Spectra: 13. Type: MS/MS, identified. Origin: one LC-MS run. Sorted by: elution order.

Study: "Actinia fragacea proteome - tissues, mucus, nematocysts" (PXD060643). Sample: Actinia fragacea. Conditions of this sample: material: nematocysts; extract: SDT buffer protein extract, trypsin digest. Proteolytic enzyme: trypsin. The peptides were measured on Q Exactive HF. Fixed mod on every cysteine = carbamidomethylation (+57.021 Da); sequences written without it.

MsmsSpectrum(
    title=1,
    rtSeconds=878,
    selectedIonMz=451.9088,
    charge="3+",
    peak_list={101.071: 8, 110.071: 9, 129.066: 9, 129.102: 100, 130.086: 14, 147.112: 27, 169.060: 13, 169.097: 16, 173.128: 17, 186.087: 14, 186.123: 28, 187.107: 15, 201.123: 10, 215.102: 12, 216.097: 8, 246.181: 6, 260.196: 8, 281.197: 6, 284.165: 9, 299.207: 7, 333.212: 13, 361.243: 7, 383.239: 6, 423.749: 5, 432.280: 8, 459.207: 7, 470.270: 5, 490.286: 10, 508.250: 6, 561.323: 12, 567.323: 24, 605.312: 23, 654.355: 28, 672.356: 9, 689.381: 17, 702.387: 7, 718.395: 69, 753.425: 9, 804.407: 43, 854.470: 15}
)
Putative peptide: GQNTVTVSPSHVK
Estimated confidence: 0.99
Mods: none; Matched intensity: 43%; From protein: Neurogenic locus notch homolog protein 1-like isoform X1 (LOC116305499, A0A6P8IW82); Order taken from the database: G1-Q2, N3-V5
Explained peaks: 147.112 y(1) +K | 246.181 y(2) +V | 383.239 y(3) +H | 470.270 y(4) +S | 567.323 y(5) +P | 284.165 y(5)(2+) | 654.355 y(6) +S | 753.425 y(7) +V | 854.470 y(8) +T | 186.087 b(2) +GQ | 129.102 y(1)-H2O | 130.086 y(1)-NH3 | 169.060 b(2)-NH3 | 101.071 imm Q | 110.071 imm H

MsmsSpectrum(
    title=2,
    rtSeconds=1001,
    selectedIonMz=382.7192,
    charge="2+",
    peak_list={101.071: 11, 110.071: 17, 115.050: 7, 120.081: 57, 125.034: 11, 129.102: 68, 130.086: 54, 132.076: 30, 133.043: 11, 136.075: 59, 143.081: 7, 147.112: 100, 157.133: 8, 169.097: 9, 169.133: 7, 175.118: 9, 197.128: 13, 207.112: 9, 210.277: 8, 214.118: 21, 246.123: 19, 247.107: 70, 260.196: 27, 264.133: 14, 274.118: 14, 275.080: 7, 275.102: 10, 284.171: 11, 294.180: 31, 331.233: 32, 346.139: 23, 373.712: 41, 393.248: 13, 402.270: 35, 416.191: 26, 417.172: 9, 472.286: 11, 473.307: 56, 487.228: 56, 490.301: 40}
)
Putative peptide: QYAAALK
Estimated confidence: 0.99
Mods: none; Matched intensity: 62%; From protein: Uncharacterized protein LOC116307005 (LOC116307005, A0A6P8J4T9); Order taken from the database: Q1-Y2
Explained peaks: 147.112 y(1) +K | 260.196 y(2) +L | 331.233 y(3) +A | 402.270 y(4) +A | 473.307 y(5) +A | 129.102 y(1)-H2O | 130.086 y(1)-NH3 | 274.118 b(2)-H2O | 275.102 b(2)-NH3 | 346.139 b(3)-NH3 | 416.191 b(4)-H2O | 417.172 b(4)-NH3 | 487.228 b(5)-H2O | 101.071 a(1) | 264.133 a(2) | 373.712 prec-H2O(2+) | 143.081 AA internal | 214.118 AAA internal | 136.075 imm Y

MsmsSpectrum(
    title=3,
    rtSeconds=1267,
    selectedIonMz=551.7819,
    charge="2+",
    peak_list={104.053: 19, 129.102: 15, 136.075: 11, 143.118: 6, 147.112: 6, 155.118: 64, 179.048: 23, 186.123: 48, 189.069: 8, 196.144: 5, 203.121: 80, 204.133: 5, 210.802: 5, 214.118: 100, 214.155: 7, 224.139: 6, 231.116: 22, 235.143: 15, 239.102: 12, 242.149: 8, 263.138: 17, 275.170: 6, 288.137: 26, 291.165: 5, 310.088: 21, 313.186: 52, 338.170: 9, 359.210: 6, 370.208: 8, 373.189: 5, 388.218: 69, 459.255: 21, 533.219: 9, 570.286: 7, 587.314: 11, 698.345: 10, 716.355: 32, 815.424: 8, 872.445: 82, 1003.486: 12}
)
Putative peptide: VMGVEQAPSGK
Estimated confidence: 0.99
Mods: none; Matched intensity: 56%; From protein: Large ribosomal subunit protein eL28 (LOC116294972, A0A6P8HSX0); Order taken from the database: none
Explained peaks: 147.112 y(1) +K | 204.133 y(2) +G | 291.165 y(3) +S | 388.218 y(4) +P | 459.255 y(5) +A | 587.314 y(6) +Q | 716.355 y(7) +E | 815.424 y(8) +V | 872.445 y(9) +G | 1003.486 y(10) +M | 231.116 b(2) +VM | 288.137 b(3) +G | 129.102 y(1)-H2O | 186.123 y(2)-H2O | 370.208 y(4)-H2O | 570.286 y(6)-NH3 | 698.345 y(7)-H2O | 203.121 a(2) | 189.069 MG internal | 104.053 imm M

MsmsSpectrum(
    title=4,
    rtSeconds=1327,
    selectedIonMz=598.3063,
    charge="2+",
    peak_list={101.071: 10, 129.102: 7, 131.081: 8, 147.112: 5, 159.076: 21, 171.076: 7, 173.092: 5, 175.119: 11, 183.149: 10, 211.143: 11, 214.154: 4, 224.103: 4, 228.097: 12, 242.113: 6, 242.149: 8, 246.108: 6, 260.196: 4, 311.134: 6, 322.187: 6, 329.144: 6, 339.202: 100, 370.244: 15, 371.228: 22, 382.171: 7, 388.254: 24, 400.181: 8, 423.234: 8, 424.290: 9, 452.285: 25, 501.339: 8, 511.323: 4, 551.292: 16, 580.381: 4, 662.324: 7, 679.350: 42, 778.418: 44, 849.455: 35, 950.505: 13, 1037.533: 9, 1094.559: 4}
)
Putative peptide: TGSTAVQQTFR
Estimated confidence: 0.99
Mods: none; Matched intensity: 48%; Order taken from the database: none
Explained peaks: 175.119 y(1) +R | 322.187 y(2) +F | 423.234 y(3) +T | 551.292 y(4) +Q | 679.350 y(5) +Q | 778.418 y(6) +V | 849.455 y(7) +A | 950.505 y(8) +T | 1037.533 y(9) +S | 1094.559 y(10) +G | 159.076 b(2) +TG | 246.108 b(3) +S | 662.324 y(5)-NH3 | 228.097 b(3)-H2O | 329.144 b(4)-H2O | 400.181 b(5)-H2O | 131.081 a(2) | 173.092 TA internal | 101.071 imm Q

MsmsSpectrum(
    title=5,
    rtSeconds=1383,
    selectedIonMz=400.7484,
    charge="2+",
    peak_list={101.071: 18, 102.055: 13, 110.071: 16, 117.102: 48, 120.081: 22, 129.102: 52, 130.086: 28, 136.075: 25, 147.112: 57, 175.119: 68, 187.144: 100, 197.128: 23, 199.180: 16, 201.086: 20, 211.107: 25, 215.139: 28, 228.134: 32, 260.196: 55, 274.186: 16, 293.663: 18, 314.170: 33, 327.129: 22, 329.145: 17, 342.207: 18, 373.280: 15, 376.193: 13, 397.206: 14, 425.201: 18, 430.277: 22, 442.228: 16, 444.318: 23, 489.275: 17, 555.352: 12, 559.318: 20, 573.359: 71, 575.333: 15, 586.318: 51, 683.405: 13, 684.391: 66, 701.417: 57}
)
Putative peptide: VQEALLK
Estimated confidence: 0.99
Mods: none; Matched intensity: 51%; From protein: Hypoxia up-regulated protein 1 (LOC116287920, A0A6P8H4W9); Order taken from the database: none
Explained peaks: 147.112 y(1) +K | 260.196 y(2) +L | 373.280 y(3) +L | 444.318 y(4) +A | 573.359 y(5) +E | 701.417 y(6) +Q | 228.134 b(2) +VQ | 129.102 y(1)-H2O | 130.086 y(1)-NH3 | 555.352 y(5)-H2O | 683.405 y(6)-H2O | 684.391 y(6)-NH3 | 342.207 y(6)-H2O(2+) | 211.107 b(2)-NH3 | 314.170 EAL internal | 329.145 QEA internal | 442.228 QEAL internal | 101.071 imm Q | 102.055 imm E

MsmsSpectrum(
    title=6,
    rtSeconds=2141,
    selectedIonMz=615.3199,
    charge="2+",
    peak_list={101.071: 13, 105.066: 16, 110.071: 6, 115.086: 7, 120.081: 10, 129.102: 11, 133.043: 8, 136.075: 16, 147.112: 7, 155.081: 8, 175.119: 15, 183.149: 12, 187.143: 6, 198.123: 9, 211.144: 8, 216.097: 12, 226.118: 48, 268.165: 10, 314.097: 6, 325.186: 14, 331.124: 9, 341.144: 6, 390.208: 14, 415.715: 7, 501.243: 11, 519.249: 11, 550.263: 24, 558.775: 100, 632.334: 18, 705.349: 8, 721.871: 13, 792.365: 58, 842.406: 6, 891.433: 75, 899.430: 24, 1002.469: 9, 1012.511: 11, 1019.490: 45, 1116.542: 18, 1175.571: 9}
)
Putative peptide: IPQVCLESQR
Estimated confidence: 0.99
Mods: only the fixed ones; Matched intensity: 71%; From protein: Uncharacterized protein LOC116289637 (LOC116289637, A0A6P8H7P9); Order taken from the database: S8-Q9
Explained peaks: 175.119 y(1) +R | 390.208 y(3) +SQ | 519.249 y(4) +E | 632.334 y(5) +L | 792.365 y(6) +C | 891.433 y(7) +V | 1019.490 y(8) +Q | 1116.542 y(9) +P | 558.775 y(9)(2+) | 211.144 b(2) +IP | 501.243 y(4)-H2O | 1002.469 y(8)-NH3 | 550.263 y(9)-NH3(2+) | 183.149 a(2) | 198.123 PQ-CO internal | 226.118 PQ internal | 325.186 PQV internal | 101.071 imm Q | 133.043 imm C(cam)
Probable co-eluting peptide: SQDAPGLYIGHSDVTQR [z=3] - 216.097 b(2) | 331.124 b(3) | 705.349 y(6) | 842.406 y(7) | 899.430 y(8) | 1012.511 y(9) | 1175.571 y(10)

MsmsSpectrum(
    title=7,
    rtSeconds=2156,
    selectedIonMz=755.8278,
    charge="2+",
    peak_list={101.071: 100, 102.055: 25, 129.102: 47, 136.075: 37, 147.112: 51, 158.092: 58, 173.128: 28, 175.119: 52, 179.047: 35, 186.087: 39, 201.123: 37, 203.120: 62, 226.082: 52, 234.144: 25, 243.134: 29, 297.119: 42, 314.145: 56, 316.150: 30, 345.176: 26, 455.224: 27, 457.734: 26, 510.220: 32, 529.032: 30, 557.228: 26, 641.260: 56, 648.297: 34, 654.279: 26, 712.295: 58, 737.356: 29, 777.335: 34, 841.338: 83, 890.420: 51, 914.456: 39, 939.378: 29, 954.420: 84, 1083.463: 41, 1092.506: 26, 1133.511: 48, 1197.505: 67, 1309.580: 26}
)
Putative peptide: NAQNELEAMM(ox)ESK
Estimated confidence: 0.98
Mods: oxidation on M10; Matched intensity: 67%; From protein: Myosin-10-like (LOC116307794, A0A6P8J216); Order taken from the database: N1-A2, M10-E11
Explained peaks: 147.112 y(1) +K | 234.144 y(2) +S | 510.220 y(4) +M(ox)E | 641.260 y(5) +M | 712.295 y(6) +A | 841.338 y(7) +E | 954.420 y(8) +L | 1083.463 y(9) +E | 1197.505 y(10) +N | 186.087 b(2) +NA | 314.145 b(3) +Q | 557.228 b(5) +NE | 129.102 y(1)-H2O | 345.176 y(3)-H2O | 648.297 y(6)-CH4SO | 777.335 y(7)-CH4SO | 890.420 y(8)-CH4SO | 1133.511 y(10)-CH4SO | 654.279 y(11)-H2O(2+) | 297.119 b(3)-NH3 | 158.092 a(2) | 243.134 EL internal | 101.071 imm Q | 102.055 imm E

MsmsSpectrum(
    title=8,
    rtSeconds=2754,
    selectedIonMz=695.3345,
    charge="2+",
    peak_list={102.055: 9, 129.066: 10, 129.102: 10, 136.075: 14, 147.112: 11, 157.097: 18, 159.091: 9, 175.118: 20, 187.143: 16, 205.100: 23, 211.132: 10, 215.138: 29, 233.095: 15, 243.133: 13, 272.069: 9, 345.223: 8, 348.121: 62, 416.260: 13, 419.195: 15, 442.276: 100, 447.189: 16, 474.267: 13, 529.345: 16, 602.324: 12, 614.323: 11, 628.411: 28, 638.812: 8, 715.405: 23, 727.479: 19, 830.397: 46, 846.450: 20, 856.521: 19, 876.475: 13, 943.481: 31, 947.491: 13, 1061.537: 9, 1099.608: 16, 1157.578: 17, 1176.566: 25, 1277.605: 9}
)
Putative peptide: TMDVISEGDPGLR
Estimated confidence: 0.99
Mods: none; Matched intensity: 48%; From protein: Protein FAM114A2-like (LOC116308794, A0A6P8J5Y7); Order taken from the database: T1-M2, S6-E7, G8-D9, G11-L12
Explained peaks: 175.118 y(1) +R | 345.223 y(3) +GL | 442.276 y(4) +P | 614.323 y(6) +GD | 830.397 y(8) +SE | 943.481 y(9) +I | 1157.578 y(11) +DV | 233.095 b(2) +TM | 348.121 b(3) +D | 447.189 b(4) +V | 205.100 a(2) | 419.195 a(4) | 102.055 imm E

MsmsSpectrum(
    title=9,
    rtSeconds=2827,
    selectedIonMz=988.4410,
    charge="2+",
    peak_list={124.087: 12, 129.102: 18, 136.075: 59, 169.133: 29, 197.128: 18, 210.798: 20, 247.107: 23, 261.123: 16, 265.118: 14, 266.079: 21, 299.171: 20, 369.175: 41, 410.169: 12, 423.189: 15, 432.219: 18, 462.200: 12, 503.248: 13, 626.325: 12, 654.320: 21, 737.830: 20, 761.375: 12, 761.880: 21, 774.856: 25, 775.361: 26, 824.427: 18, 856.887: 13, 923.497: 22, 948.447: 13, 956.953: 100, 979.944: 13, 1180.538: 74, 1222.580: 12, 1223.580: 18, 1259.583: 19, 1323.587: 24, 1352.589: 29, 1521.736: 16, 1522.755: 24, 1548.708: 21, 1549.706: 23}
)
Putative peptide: YTYPVGDPSYCLQGNNK
Estimated confidence: 0.90
Mods: only the fixed ones; Matched intensity: 43%; Order taken from the database: Y1-T2, P4-V5, G6-D7, P8-Q13, G14-K17
Explained peaks: 432.219 y(4) | 1180.538 y(10) | 1352.589 y(12) +GD | 1548.708 y(14) +PV | 774.856 y(14)(2+) | 265.118 b(2) +YT | 129.102 y(1)-H2O | 247.107 b(2)-H2O | 410.169 b(3)-H2O | 299.171 LQG internal | 369.175 PVGD internal | 136.075 imm Y | 775.361 y(14)(2+) 13C | 1549.706 y(14) 13C

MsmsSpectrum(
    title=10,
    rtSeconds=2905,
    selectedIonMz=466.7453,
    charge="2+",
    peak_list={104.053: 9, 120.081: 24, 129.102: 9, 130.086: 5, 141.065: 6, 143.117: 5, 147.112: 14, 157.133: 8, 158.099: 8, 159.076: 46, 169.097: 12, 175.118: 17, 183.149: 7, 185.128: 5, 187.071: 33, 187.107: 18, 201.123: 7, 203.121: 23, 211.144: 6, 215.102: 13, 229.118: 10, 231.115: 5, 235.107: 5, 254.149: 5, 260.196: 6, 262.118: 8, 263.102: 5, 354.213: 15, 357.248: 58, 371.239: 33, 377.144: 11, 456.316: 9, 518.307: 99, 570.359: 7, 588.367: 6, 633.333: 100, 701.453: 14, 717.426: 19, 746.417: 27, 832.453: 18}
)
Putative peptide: DAIDFPVR
Estimated confidence: 0.99
Mods: none; Matched intensity: 59%; From protein: Uncharacterized protein LOC116292216 (LOC116292216, A0A6P8HG05); Order taken from the database: D1-A2, P6-V7
Explained peaks: 175.118 y(1) +R | 371.239 y(3) +PV | 518.307 y(4) +F | 633.333 y(5) +D | 746.417 y(6) +I | 187.071 b(2) +DA | 354.213 y(3)-NH3 | 159.076 a(2) | 157.133 AI-CO internal | 185.128 AI internal | 201.123 ID-CO internal | 229.118 ID internal | 235.107 DF-CO internal | 263.102 DF internal | 120.081 imm F
Probable co-eluting peptide: VDFNVPLK [z=2] - 147.112 y(1) | 215.102 b(2) | 260.196 y(2) | 357.248 y(3) | 456.316 y(4) | 570.359 y(5) | 717.426 y(6) | 832.453 y(7)

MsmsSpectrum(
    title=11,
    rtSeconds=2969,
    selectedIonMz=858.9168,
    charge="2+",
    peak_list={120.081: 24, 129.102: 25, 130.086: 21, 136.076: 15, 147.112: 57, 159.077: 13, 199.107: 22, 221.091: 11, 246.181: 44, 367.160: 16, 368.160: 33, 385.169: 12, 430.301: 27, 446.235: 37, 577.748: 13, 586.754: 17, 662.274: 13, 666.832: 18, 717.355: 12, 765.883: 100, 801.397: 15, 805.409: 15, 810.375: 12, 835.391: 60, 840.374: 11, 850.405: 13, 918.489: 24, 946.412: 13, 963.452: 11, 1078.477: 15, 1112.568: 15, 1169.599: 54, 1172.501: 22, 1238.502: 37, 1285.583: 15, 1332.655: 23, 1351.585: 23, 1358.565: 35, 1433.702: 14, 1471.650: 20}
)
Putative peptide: DAPTYGGHLMEDAIVK
Estimated confidence: 0.99
Mods: none; Matched intensity: 70%; From protein: acetyl-CoA C-acetyltransferase (LOC116304251, A0A6P8IS66); Order taken from the database: M10-E11
Explained peaks: 147.112 y(1) +K | 246.181 y(2) +V | 430.301 y(4) +AI | 805.409 y(7) +MED | 918.489 y(8) +L | 1112.568 y(10) +GH | 1169.599 y(11) +G | 1332.655 y(12) +Y | 666.832 y(12)(2+) | 1433.702 y(13) +T | 717.355 y(13)(2+) | 765.883 y(14)(2+) +P | 801.397 y(15)(2+) +A | 385.169 b(4) | 662.274 b(7) +YGG | 1172.501 b(11) | 586.754 b(11)(2+) | 1358.565 b(13) +DA | 1471.650 b(14) +I | 129.102 y(1)-H2O | 130.086 y(1)-NH3 | 367.160 b(4)-H2O | 577.748 b(11)-H2O(2+) | 159.077 a(2) | 850.405 prec-NH3(2+) | 199.107 PT internal | 221.091 YG internal | 136.076 imm Y

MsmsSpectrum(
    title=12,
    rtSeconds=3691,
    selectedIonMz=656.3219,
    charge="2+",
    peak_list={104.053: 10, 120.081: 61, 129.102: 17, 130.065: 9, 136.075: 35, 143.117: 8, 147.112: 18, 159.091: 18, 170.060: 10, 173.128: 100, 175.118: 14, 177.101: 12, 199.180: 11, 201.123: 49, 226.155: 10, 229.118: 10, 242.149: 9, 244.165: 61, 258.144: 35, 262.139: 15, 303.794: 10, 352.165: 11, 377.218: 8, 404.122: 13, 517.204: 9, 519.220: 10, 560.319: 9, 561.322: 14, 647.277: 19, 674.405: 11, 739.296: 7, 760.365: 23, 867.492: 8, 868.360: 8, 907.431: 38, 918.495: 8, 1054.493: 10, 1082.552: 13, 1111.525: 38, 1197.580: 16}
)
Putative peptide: SLGFFLQCDPK
Estimated confidence: 0.99
Mods: only the fixed ones; Matched intensity: 67%; From protein: Ubiquitin carboxyl-terminal hydrolase 7-like (LOC116302692, A0A6P8IMX9); Order taken from the database: S1-L2, C8-D9
Explained peaks: 147.112 y(1) +K | 244.165 y(2) +P | 519.220 y(4) +CD | 647.277 y(5) +Q | 760.365 y(6) +L | 907.431 y(7) +F | 1054.493 y(8) +F | 1111.525 y(9) +G | 201.123 b(2) +SL | 258.144 b(3) +G | 129.102 y(1)-H2O | 226.155 y(2)-H2O | 173.128 a(2) | 242.149 LQ internal | 352.165 GFF internal | 404.122 QCD internal | 517.204 LQCD internal | 120.081 imm F

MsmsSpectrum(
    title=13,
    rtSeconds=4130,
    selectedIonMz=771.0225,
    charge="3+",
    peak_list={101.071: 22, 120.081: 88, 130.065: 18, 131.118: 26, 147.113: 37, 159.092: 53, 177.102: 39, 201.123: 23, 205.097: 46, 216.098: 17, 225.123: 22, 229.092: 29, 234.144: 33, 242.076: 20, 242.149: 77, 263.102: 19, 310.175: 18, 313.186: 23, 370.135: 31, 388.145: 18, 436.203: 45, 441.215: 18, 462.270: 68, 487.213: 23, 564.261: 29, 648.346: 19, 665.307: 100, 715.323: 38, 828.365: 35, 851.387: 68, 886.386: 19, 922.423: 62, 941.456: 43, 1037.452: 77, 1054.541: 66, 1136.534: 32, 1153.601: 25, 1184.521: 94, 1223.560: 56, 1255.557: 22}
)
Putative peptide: IQASADEINNAFDAWTQSDSK
Estimated confidence: 0.99
Mods: none; Matched intensity: 60%; From protein: Methionine--tRNA ligase, cytoplasmic (LOC116307821, A0A6P8J327); Order taken from the database: I1-Q2, S4-E7, I8-N10, S18-D19
Explained peaks: 147.113 y(1) +K | 234.144 y(2) +S | 436.203 y(4) +SD | 564.261 y(5) +Q | 665.307 y(6) +T | 851.387 y(7) +W | 922.423 y(8) +A | 1037.452 y(9) +D | 1184.521 y(10) +F | 1255.557 y(11) +A | 242.149 b(2) +IQ | 313.186 b(3) +A | 715.323 b(7) | 225.123 b(2)-NH3 | 216.098 QS internal | 229.092 NN internal | 263.102 FD internal | 101.071 imm Q | 120.081 imm F | 159.092 imm W
Probable co-eluting peptide: GFLSGDTSQWPAFK [z=2] - 205.097 b(2) | 462.270 y(4) | 648.346 y(5) | 1136.534 y(10) | 1223.560 y(11)